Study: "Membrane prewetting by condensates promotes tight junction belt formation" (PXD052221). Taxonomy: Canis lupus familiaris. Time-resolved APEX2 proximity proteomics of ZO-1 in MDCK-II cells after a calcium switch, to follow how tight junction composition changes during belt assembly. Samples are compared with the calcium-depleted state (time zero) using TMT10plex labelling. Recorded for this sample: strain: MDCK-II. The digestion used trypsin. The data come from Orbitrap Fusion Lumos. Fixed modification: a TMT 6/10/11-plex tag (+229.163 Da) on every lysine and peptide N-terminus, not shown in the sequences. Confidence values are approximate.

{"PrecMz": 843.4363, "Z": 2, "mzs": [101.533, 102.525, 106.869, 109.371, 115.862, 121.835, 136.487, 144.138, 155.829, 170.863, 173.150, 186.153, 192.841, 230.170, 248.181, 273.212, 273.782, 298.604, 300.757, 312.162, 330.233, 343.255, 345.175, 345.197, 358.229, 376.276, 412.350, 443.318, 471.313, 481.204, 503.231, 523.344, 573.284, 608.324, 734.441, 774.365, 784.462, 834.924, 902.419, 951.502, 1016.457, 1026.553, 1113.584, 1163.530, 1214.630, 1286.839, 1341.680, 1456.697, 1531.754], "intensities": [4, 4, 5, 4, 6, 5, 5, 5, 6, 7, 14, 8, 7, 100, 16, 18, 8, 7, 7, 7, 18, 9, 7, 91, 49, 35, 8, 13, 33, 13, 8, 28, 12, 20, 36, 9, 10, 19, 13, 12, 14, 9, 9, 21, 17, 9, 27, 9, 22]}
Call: N(+0.98)NNSNQNFFK - very high, 99%
Modifications: deamidation on N1
Monoisotopic mass: 1684.8575 Da
Error: +0.3 ppm
Cleavages seen: 8 of 9
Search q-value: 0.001
Source protein: General vesicular transport factor p115 (USO1, A0A8C0RKH7)
Protein positions: 246-255
Protein's organism: Canis lupus
Observed mass: 1684.858 Da
Fragment assignments: 230.170 is cleaved tag; 345.197 is b1; 376.276 is y1; 523.344 is y2; 1341.680 is y9; 1163.530 is b8; 834.924 is precursor-NH3(2+); 1016.457 is b7; 902.419 is b6; 573.284 is b3; 784.462 is y4; 774.365 is b5; 1026.553 is y6; 1113.584 is y7